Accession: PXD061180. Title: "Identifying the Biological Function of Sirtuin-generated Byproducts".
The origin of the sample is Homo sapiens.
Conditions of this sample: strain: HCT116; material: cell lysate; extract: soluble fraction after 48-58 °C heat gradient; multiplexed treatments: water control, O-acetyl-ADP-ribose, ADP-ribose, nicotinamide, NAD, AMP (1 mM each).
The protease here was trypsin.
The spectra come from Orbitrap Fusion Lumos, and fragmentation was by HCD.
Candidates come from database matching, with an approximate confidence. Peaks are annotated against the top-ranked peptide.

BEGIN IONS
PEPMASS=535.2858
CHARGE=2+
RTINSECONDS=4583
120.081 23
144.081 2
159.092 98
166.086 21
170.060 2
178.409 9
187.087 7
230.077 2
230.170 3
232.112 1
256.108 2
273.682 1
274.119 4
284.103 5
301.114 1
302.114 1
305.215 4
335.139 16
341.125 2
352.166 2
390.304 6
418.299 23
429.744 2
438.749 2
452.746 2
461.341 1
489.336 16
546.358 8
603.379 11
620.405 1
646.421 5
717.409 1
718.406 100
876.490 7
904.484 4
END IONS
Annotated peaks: 166.086: y1+ +F, 352.166: y2+ +W, 418.299: b1+ +(tmtpro)-L, 489.336: b2+ +A, 546.358: b3+ +G, 603.379: b4+ +G, 718.406: b5+ +D, 904.484: b6+ +W, 390.304: a1+, 461.341: a2+, 876.490: a6+, 230.077: internal-GGD, 274.119: internal-DW-CO, 301.114: internal-AGGD, 302.114: internal-DW, 120.081: imm(F), 159.092: imm(W), 305.215: cleaved tag
Candidates:
1. (tmtpro)-LAGGDWF (0.99)
Modifications: a TMTpro tag on the N-terminus | Formula: C45[13C]7H73N9[15N]2O13 | Calculated mass: 1068.5565 Da | Mass error: +0.5 ppm | Explained intensity: 84% | Bond coverage: 6 of 6 | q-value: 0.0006 | Taxon: Homo sapiens | Cleavage: one end was not made by the enzyme